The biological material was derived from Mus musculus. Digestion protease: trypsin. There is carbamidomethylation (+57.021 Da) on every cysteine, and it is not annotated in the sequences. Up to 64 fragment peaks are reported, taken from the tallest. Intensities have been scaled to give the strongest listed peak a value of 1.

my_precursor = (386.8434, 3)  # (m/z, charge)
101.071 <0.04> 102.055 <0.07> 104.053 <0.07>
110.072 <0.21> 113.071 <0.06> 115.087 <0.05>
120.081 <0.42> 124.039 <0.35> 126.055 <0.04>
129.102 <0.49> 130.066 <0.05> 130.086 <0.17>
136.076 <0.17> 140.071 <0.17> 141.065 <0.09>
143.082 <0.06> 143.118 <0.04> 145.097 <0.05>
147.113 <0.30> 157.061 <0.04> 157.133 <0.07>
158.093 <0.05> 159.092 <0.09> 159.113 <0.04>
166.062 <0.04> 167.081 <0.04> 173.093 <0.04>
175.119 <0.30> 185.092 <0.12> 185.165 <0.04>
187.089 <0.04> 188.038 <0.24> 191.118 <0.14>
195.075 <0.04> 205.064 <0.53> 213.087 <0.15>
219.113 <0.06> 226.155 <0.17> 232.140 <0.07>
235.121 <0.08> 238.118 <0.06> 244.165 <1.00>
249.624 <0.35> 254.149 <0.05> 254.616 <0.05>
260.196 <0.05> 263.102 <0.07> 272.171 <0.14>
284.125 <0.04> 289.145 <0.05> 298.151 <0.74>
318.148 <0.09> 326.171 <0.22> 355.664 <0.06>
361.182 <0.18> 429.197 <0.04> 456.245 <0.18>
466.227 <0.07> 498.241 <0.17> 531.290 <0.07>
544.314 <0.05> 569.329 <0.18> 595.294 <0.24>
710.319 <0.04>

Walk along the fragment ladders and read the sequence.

Precursor m/z 386.8434 at 3+ works out to 1157.508 Da neutral mass.

The y-ion series, read from the C-terminus, with a start of 19.018 (water plus a proton):
y1 175.119: +156.101 = R
y2 232.140: +57.021 = G
y3 361.182: +129.042 = E
y4 498.241: +137.059 = H
y5 595.294: +97.053 = P
y6 710.319: +115.025 = D
Difference between MH+ and the last y ion: 448.20 = unidentified residues

From these steps alone: <gap 448.20>DPHEGR.

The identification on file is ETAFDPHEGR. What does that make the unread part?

Gap 448.20 -> ETAF (448.196)
Peptide mass: 1157.510 Da (calculated).

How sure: 0.99
Annotation: 102.06 -> a1+, 110.07 -> imm. H, 120.08 -> imm. F, 158.09 -> y1-NH3+, 175.12 -> y1+, 213.09 -> b2-H2O+, 232.14 -> y2+, 249.62 -> y4++, 284.13 -> b3-H2O+, 289.15 -> y5-H2O++, 298.15 -> y5++, 355.66 -> y6++, 361.18 -> y3+, 429.20 -> y7++, 498.24 -> y4+, 595.29 -> y5+, 710.32 -> y6+